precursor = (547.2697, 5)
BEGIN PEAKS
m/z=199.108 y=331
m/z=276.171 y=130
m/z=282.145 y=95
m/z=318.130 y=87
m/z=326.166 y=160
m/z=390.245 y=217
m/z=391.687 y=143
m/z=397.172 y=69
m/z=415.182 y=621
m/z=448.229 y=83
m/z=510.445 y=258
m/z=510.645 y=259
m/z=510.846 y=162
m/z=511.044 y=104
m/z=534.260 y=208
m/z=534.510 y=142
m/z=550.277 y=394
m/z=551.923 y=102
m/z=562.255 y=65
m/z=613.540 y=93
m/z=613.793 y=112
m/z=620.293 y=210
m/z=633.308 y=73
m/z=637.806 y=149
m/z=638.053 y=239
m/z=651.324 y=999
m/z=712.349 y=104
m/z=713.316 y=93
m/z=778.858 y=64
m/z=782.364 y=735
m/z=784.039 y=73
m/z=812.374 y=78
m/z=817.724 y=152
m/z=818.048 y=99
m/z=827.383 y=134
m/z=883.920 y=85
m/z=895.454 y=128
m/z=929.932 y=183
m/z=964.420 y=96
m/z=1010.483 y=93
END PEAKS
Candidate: no peptide assigned

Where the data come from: Species in the dataset: Leishmania tarentolae and Trypanosoma cruzi cruzi. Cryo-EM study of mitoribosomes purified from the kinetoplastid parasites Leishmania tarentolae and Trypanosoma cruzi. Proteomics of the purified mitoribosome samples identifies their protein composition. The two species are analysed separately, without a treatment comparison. Proteins precipitated in cold ammonium acetate/methanol, digested with trypsin, analysed by nanoLC-MS/MS on a Q Exactive Plus with EASY-nanoLC 1000, label-free.